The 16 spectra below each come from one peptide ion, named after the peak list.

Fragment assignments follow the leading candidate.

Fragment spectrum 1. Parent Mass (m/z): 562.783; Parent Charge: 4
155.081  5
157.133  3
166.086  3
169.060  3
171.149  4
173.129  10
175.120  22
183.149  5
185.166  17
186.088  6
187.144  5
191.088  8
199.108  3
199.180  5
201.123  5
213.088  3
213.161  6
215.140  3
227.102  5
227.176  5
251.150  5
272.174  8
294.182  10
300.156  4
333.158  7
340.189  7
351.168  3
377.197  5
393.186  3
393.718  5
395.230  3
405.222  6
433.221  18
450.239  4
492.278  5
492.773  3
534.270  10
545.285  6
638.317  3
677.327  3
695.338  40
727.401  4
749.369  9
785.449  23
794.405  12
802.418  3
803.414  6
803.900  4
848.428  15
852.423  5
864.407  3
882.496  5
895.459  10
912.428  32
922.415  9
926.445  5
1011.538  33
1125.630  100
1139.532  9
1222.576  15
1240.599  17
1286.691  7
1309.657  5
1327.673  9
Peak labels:
294.182 y2
395.230 y3
638.317 y5
695.338 y6
794.405 y7
895.459 y8
1139.532 b10
1222.576 b11-H2O
Top hit: LKQDVSHTDDTITVGDQTFK
Confidence: 90%

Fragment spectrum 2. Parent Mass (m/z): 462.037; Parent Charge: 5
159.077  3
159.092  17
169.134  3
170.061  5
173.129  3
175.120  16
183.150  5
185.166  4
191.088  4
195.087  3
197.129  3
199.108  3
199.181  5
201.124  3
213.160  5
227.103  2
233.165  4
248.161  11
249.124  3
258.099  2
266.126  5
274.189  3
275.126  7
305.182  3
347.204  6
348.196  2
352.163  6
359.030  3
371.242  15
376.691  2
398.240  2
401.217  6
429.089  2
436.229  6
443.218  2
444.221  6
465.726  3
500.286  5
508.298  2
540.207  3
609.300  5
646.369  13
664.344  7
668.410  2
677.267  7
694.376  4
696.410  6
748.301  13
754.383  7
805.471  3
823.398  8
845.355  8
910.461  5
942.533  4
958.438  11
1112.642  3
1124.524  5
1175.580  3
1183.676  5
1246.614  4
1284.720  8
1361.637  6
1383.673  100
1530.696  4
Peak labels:
175.120 y1
274.189 y2
371.242 y3
508.298 y4
694.376 y5
910.461 y7
1175.580 y10
1246.614 y11
1361.637 y12
266.126 b3
436.229 b5
646.369 b7
1530.696 y13-NH3
159.092 imm. W
Top hit: AGHLGPLIWDAAGHTDWHPVR
Confidence: 99%

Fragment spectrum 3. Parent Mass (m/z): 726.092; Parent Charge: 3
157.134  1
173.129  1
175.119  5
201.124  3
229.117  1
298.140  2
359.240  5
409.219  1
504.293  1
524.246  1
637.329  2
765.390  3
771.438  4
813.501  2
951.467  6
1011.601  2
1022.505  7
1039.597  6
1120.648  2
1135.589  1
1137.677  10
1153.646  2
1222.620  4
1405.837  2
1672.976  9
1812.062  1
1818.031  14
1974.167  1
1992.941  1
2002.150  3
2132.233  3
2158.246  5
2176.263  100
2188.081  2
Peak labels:
175.119 y1
359.240 y3
771.438 y7
1137.677 y10
1672.976 y15
504.293 b4
813.501 b7
1039.597 b9
1405.837 b12
1818.031 b16
2002.150 b18
1120.648 y10-NH3
1812.062 y16-NH3
1011.601 a9
1974.167 a18
2176.263 prec
Top hit: FTVRPVLPEPLRPLSDLAR
Confidence: 90%

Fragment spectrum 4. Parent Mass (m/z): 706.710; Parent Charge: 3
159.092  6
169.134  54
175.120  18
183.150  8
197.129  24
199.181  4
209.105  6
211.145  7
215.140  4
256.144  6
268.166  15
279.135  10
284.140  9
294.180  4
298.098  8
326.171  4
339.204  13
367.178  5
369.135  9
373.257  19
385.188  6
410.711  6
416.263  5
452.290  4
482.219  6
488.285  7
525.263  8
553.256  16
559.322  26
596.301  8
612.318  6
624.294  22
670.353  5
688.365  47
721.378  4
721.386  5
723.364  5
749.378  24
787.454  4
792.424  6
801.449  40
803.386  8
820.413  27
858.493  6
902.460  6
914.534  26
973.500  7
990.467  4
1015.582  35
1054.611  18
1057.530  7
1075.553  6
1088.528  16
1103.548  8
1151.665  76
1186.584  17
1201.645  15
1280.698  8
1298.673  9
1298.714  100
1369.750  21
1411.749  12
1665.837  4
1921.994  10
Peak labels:
175.120 y1
373.257 y3
488.285 y4
559.322 y5
688.365 y6
801.449 y7
914.534 y8
1015.582 y9
1298.714 y11
1369.750 y12
1921.994 y17
197.129 b2
268.166 b3
339.204 b4
452.290 b5
612.318 b6
749.378 b7
820.413 b8
410.711 b8²⁺
1103.548 b10
670.353 y6-H2O
1280.698 y11-H2O
1186.584 b11-H2O
169.134 a2
721.386 a7
792.424 a8
1075.553 a10
209.105 internal HA
215.140 internal TL
256.144 internal PW-CO
284.140 internal PW
298.098 internal C(cam)H
367.178 internal PWT-H2O
369.135 internal C(cam)HA
385.188 internal PWT
482.219 internal AIC(cam)H
159.092 imm. W
Top hit: PVAAIC(cam)HAPWTLIEADVVR
Confidence: 90%

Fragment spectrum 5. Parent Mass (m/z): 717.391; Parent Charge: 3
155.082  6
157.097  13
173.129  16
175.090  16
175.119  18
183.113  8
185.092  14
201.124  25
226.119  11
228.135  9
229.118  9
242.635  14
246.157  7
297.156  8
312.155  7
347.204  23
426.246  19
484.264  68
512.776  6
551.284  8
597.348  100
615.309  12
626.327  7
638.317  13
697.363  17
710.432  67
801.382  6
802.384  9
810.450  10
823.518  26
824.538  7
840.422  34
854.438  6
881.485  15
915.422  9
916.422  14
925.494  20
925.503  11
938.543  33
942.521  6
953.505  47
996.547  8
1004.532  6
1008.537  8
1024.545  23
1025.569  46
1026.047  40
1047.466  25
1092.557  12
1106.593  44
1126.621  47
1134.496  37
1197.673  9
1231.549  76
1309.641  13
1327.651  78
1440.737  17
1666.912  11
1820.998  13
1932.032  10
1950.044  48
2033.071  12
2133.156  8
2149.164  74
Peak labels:
175.119 y1
246.157 y2
347.204 y3
484.264 y4
242.635 y4²⁺
597.348 y5
710.432 y6
823.518 y7
938.543 y8
1025.569 y9
1126.621 y10
1820.998 y17
1950.044 y18
1026.047 y19²⁺
201.124 b2
615.309 b5
840.422 b8
953.505 b9
1024.545 b10
512.776 b10²⁺
1327.651 b13
1440.737 b14
1666.912 b16
1932.032 y18-H2O
2033.071 y19-H2O
183.113 b2-H2O
312.155 b3-H2O
1309.641 b13-H2O
173.129 a2
996.547 a10
155.082 internal PG
226.119 internal PGA
229.118 internal DL
Top hit: VTEERPGALATSDLLLHTAR
Confidence: 99%

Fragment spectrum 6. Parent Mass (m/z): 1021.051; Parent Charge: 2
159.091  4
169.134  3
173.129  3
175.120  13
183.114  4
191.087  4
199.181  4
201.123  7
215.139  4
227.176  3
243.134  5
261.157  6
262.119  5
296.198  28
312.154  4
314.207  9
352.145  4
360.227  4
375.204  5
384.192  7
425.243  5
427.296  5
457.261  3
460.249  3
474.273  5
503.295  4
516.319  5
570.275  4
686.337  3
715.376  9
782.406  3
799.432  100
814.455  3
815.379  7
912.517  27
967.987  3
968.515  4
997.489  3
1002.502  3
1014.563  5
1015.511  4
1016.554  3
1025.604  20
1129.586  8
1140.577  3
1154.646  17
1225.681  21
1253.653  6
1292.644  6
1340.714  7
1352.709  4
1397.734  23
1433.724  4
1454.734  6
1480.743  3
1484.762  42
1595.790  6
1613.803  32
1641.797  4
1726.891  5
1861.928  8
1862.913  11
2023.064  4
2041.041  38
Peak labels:
175.120 y1
516.319 y4
799.432 y7
912.517 y8
1025.604 y9
1154.646 y10
1225.681 y11
1340.714 y12
1397.734 y13
1484.762 y14
1613.803 y15
1726.891 y16
201.123 b2
314.207 b3
427.296 b4
782.406 y7-NH3
1595.790 y15-H2O
183.114 b2-H2O
296.198 b3-H2O
997.489 b10-H2O
173.129 a2
199.181 internal II-CO
215.139 internal TI
227.176 internal II
243.134 internal IE
Top hit: VTIIESGDAELLPGELVER picked at isotope +1
Confidence: 90%

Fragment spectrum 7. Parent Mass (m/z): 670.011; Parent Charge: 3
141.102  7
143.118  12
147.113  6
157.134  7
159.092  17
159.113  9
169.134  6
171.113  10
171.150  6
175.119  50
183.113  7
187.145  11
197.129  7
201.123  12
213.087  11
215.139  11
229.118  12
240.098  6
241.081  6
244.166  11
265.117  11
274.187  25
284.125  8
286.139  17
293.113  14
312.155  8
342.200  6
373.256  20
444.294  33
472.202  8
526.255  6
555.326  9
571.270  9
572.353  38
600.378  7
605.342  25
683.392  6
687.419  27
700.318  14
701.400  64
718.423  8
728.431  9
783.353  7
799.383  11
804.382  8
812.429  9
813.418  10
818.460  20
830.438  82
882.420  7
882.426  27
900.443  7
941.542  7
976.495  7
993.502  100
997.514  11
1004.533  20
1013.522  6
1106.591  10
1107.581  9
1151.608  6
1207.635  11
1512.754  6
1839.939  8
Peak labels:
175.119 y1
600.378 y6
687.419 y7
818.460 y8
1004.533 y9
1151.608 y10
1512.754 y13
1839.939 y16
284.125 b3
141.102 a2
159.092 imm. W
Top hit: APDLVHSHFWMSGLAALR
Confidence: 99%

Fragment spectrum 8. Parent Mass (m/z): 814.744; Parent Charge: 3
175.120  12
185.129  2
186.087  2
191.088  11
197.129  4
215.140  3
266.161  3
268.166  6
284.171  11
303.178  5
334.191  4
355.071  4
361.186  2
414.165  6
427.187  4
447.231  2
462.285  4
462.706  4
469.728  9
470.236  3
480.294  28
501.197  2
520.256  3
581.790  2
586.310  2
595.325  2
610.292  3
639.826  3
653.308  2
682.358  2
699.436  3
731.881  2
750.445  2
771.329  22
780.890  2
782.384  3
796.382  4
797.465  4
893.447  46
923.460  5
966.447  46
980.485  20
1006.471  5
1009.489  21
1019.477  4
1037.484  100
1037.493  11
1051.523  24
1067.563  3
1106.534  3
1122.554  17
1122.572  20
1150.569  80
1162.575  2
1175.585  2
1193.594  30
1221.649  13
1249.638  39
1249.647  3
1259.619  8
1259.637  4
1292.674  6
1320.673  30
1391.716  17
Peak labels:
284.171 y2
480.294 y4
595.325 y5
682.358 y6
893.447 y8
447.231 y8²⁺
980.485 y9
1051.523 y10
1122.554 y11
1193.594 y12
1292.674 y13
215.140 b2
966.447 b9
1037.484 b10
1150.569 b11
1249.638 b12
1320.673 b13
1391.716 b14
731.881 b15²⁺
266.161 y2-H2O
462.285 y4-H2O
1175.585 y12-H2O
197.129 b2-H2O
268.166 b3-H2O
1019.477 b10-H2O
1009.489 a10
1122.572 a11
1221.649 a12
185.129 internal AL
334.191 internal PVH
414.165 internal PNSD
Top hit: ITAYHEGGHALVAAASPNSDPVHK
Confidence: 99%

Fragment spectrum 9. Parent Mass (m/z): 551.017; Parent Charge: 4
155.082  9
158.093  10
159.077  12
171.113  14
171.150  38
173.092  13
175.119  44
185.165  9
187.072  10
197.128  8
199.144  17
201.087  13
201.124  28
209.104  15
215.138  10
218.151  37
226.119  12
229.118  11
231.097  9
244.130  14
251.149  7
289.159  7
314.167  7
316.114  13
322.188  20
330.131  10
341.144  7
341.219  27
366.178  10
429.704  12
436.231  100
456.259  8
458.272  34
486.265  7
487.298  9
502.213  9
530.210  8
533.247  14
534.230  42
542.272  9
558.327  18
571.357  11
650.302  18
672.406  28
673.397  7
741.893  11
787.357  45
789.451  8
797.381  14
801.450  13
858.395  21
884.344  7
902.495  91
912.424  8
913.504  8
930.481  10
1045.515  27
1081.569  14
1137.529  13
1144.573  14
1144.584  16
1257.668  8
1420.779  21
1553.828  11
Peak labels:
218.151 y2
558.327 y5
930.481 y8
1045.515 y9
1144.584 y10
1257.668 y11
201.087 b2
316.114 b3
530.210 b5
201.124 y2-NH3
173.092 a2
502.213 a5
Top hit: AEDDVVDAEIVDDEKPKDAK
Confidence: 90%

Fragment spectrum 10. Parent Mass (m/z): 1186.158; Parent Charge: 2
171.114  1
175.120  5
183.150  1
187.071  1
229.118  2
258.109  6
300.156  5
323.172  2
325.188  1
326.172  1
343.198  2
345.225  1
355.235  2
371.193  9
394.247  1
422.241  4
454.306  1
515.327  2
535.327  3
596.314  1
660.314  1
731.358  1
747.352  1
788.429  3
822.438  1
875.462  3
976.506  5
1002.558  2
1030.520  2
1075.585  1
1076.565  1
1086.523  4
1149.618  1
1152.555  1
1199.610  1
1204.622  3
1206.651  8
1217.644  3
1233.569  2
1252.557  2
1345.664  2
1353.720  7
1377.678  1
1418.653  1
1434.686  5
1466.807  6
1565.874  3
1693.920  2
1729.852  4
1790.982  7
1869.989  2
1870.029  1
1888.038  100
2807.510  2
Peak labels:
175.120 y1
345.225 y3
515.327 y5
1002.558 y10
1149.618 y11
1206.651 y12
1353.720 y13
1466.807 y14
1565.874 y15
1693.920 y17
1790.982 y18
1888.038 y19
229.118 b2
300.156 b3
371.193 b4
1870.029 y19-H2O
788.429 b9-H2O
343.198 a4
171.114 internal AV
187.071 internal DA
258.109 internal DAA
323.172 internal PPGA
325.188 internal PGAV
422.241 internal PPGAV
535.327 internal PPGAVL
Top hit: IDAALPPGAVLFGFTSEAVGIAVR
Confidence: 99%

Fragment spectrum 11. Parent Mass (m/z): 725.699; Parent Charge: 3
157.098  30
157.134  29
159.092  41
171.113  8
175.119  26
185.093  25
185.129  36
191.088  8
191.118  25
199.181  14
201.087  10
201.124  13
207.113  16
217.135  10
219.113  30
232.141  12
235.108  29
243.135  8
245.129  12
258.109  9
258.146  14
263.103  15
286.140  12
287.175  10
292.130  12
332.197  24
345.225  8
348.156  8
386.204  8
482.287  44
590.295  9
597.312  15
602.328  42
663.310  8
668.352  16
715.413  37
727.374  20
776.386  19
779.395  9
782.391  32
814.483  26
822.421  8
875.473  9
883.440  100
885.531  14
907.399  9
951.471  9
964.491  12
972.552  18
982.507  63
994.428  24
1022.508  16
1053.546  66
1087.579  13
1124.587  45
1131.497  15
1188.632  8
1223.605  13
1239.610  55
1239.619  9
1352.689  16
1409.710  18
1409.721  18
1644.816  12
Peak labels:
175.119 y1
232.141 y2
345.225 y3
482.287 y4
597.312 y5
668.352 y6
782.391 y7
883.440 y8
982.507 y9
1053.546 y10
1124.587 y11
1239.610 y12
1352.689 y13
1409.710 y14
822.421 y16²⁺
185.129 b2
332.197 b3
964.491 y9-H2O
1022.508 y20-H2O²⁺
157.134 a2
171.113 internal GL
191.118 internal AF-CO
201.087 internal AE
201.124 internal VT
207.113 internal SF-CO
219.113 internal AF
235.108 internal SF
258.109 internal DAA
286.140 internal GLD
292.130 internal SFG
348.156 internal FAE
386.204 internal AVTN
Top hit: LAFAESFGLDAAVTNADHLGR
Confidence: 99%

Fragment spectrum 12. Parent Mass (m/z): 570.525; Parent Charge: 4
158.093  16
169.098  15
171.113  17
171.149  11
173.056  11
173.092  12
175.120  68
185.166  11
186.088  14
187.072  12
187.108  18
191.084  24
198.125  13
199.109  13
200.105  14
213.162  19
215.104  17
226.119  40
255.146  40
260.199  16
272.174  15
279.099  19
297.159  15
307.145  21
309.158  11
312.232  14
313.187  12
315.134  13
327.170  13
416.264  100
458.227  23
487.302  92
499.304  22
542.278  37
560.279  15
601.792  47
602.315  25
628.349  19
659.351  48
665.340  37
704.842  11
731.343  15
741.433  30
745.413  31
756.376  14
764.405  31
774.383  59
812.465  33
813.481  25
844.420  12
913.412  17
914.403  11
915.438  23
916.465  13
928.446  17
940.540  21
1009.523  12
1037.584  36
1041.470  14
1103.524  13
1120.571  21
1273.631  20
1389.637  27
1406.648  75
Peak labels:
175.120 y1
416.264 y4
487.302 y5
602.315 y6
659.351 y7
774.383 y8
844.420 b8
915.438 b9
458.227 b9²⁺
560.279 b11²⁺
1406.648 b14
158.093 y1-NH3
756.376 y8-H2O
601.792 b12-H2O²⁺
1273.631 b13-H2O
1389.637 b14-NH3
173.056 internal DG
173.092 internal TA
187.072 internal GE
187.108 internal DV-CO
200.105 internal AGA
215.104 internal DV
313.187 internal AGAI
315.134 internal DAGA
Top hit: NGEGVHHIAFGTADVDGDAGAIR
Confidence: 90%

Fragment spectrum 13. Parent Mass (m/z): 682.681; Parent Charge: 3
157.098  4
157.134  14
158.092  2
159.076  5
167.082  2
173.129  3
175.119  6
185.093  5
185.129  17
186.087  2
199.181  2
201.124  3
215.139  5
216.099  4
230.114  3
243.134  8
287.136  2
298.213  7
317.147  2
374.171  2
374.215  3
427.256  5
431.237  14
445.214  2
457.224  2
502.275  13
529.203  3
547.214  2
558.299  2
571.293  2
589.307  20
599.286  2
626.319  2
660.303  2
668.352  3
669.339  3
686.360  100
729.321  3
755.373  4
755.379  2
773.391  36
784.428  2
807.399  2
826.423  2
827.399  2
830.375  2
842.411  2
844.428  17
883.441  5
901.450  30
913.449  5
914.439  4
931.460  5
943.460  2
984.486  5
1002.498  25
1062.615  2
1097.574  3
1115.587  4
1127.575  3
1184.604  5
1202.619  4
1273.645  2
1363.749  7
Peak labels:
175.119 y1
374.215 y4
431.237 y5
502.275 y6
589.307 y7
686.360 y8
901.450 y11
1002.498 y12
1115.587 y13
185.129 b2
298.213 b3
427.256 b4
558.299 b5
773.391 b7
844.428 b8
931.460 b9
1202.619 b12
1273.645 b13
158.092 y1-NH3
571.293 y7-H2O
668.352 y8-H2O
669.339 y8-NH3
755.379 y9-H2O
883.441 y11-H2O
984.486 y12-H2O
1097.574 y13-H2O
755.373 b7-H2O
826.423 b8-H2O
827.399 b8-NH3
913.449 b9-H2O
914.439 b9-NH3
1127.575 b11-H2O
1184.604 b12-H2O
157.134 a2
157.098 internal SP-CO
159.076 internal AS
167.082 internal SP-H2O
173.129 internal SL-CO
185.093 internal SP
186.087 internal NA
201.124 internal SL
215.139 internal LT
216.099 internal TN
230.114 internal TGA
243.134 internal IE
287.136 internal TNA
317.147 internal TGAS
374.171 internal TNAS
Top hit: ALIEMTNASLTGASPSAGGAAR
Confidence: 99%

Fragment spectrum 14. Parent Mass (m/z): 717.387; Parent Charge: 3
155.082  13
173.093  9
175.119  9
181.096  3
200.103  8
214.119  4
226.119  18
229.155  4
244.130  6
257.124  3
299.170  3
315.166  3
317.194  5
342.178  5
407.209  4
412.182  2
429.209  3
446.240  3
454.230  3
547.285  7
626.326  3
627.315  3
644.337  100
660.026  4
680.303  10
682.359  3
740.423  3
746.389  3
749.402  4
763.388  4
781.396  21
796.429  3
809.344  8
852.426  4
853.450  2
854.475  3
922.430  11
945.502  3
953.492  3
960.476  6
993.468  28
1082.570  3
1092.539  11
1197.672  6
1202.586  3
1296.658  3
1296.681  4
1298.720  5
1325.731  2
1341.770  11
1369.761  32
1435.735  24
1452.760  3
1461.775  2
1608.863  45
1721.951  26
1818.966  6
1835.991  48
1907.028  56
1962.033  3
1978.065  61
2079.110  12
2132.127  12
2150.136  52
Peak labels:
175.119 y1
317.194 y3
446.240 y4
547.285 y5
644.337 y6
781.396 y7
852.426 y8
953.492 y9
1296.681 y12
1452.760 y13
1608.863 y15
1721.951 y16
1835.991 y17
1907.028 y18
1978.065 y19
660.026 y19³⁺
2079.110 y20
173.093 b2
244.130 b3
315.166 b4
429.209 b5
1197.672 b12
1298.720 b13
1369.761 b14
626.326 y6-H2O
627.315 y6-NH3
763.388 y7-H2O
1435.735 y13-NH3
796.429 y15-NH3²⁺
1818.966 y17-NH3
945.502 y18-NH3²⁺
155.082 b2-H2O
226.119 b3-H2O
412.182 b5-NH3
1341.770 a14
257.124 internal AAN
299.170 internal ANL
Top hit: ATAANLGVRPVFTAHPTEAAR
Confidence: 99%

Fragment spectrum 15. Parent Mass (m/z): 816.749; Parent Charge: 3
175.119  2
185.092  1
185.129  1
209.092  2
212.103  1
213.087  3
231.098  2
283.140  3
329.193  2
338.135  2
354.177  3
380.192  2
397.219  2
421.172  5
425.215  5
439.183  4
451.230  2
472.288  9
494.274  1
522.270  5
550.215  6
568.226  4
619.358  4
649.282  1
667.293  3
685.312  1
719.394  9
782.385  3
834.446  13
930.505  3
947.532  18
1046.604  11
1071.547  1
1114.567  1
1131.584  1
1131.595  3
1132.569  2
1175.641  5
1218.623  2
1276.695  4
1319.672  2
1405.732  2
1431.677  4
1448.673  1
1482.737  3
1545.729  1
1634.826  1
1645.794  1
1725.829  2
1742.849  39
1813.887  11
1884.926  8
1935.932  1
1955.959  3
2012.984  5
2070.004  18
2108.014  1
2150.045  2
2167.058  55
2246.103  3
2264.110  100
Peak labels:
175.119 y1
329.193 y3
719.394 y6
1131.595 y10
1218.623 y11
1319.672 y12
1482.737 y13
1645.794 y14
1742.849 y15
1813.887 y16
1884.926 y17
1955.959 y18
2012.984 y19
2070.004 y20
2167.058 y21
2264.110 y22
1132.569 y22²⁺
185.129 b2
1114.567 y10-NH3
1725.829 y15-NH3
2150.045 y21-NH3
2246.103 y22-H2O
185.092 internal SP
212.103 internal PGG
283.140 internal PGGA
354.177 internal PGGAA
380.192 internal PPGGA
425.215 internal PGGAAA
451.230 internal PPGGAA
Top hit: IAPPGGAAAPYYTSPSLDFSRPGR
Confidence: 99%

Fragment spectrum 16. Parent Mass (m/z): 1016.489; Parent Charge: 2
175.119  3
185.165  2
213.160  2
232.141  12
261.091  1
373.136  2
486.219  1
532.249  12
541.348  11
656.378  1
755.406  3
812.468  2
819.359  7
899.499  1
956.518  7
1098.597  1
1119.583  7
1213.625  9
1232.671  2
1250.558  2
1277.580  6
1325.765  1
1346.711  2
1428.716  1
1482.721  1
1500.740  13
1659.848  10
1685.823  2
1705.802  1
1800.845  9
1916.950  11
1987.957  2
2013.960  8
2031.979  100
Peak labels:
175.119 y1
232.141 y2
532.249 y5
819.359 y8
1277.580 y12
1659.848 y15
1916.950 y18
373.136 b4
486.219 b5
755.406 b7
1098.597 b10
1213.625 b11
1500.740 b14
1685.823 b16
1800.845 b17
1482.721 b14-H2O
2031.979 prec
Top hit: DAADILRPVFDATDGQDGR
Confidence: 99%

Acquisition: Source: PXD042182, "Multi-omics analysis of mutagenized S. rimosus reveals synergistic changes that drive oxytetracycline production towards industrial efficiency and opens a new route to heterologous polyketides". The analysed material came from Streptomyces rimosus subsp. rimosus. The protease used was trypsin. MS used: Q Exactive HF. Processing: isotope clusters collapsed and converted to charge 1; other peaks left as measured.